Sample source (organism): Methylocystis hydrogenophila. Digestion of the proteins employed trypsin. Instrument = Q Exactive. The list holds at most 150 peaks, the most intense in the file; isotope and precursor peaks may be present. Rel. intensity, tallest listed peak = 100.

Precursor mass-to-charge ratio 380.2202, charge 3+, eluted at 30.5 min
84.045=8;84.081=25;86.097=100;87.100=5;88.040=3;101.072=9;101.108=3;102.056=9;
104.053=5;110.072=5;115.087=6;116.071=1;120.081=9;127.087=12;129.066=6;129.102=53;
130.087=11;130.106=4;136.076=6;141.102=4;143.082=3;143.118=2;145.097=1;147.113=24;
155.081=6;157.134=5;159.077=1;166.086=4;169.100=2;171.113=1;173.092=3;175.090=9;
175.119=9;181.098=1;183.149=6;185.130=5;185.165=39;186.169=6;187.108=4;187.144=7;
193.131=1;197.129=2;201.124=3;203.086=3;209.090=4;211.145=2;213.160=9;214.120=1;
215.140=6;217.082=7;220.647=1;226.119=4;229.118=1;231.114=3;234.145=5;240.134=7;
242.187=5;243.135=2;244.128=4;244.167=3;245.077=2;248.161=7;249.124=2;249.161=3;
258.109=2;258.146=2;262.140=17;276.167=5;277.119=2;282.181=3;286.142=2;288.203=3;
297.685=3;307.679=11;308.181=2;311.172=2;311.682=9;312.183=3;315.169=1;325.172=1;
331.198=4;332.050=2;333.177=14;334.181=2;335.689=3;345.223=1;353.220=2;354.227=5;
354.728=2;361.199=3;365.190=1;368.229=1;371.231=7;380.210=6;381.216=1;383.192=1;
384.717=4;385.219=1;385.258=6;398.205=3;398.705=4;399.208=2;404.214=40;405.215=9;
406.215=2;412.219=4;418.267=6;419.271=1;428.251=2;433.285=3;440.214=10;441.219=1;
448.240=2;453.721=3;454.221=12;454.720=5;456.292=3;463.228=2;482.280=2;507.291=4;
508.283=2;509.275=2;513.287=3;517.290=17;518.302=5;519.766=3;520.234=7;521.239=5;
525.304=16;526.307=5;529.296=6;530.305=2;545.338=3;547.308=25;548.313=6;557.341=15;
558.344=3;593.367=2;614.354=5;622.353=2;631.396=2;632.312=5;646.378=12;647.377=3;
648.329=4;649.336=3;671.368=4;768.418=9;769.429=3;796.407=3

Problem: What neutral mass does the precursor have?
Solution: Applying (m/z − 1.00728) × 3 yields 1137.639 Da.

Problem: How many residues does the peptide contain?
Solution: 11 residues long.

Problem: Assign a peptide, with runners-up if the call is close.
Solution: {"LKEPGPLAADK": 0.99}

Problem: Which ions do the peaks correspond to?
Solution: 147.11 (y1+), 262.14 (y2+), 333.18 (y3+), 404.21 (y4+), 517.29 (y5+), 614.35 (y6+), 307.68 (y6++), 671.37 (y7+), 768.42 (y8+), 384.72 (y8++), 513.29 (y10++), 242.19 (b2+), 371.23 (b3+), 525.30 (b5+), 622.35 (b6+), 311.68 (b6++), 368.23 (b7++), 129.10 (y1-H2O+), 130.09 (y1-NH3+), 244.13 (y2-H2O+), 315.17 (y3-H2O+), 353.22 (b3-H2O+), 507.29 (b5-H2O+), 508.28 (b5-NH3+), 258.11 (int(AAD)), 282.18 (int(PLA)), 412.22 (int(KEPG)), 84.05 (imm(E-H2O)), 84.08 (imm(K-NH3)), 86.10 (imm(L/I)), 88.04 (imm(D)), 101.11 (imm(K)), 102.06 (imm(E)), 87.10 (imm(L/I) M+1), 130.11 (y1-H2O+ M+1), 308.18 (y6++ M+1), 312.18 (b6++ M+1), 334.18 (y3+ M+1), 385.22 (y8++ M+1), 405.22 (y4+ M+1), 406.22 (y4+ M+2), 526.31 (b5+ M+1)

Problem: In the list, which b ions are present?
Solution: b2, b3, b5, b6 and b7.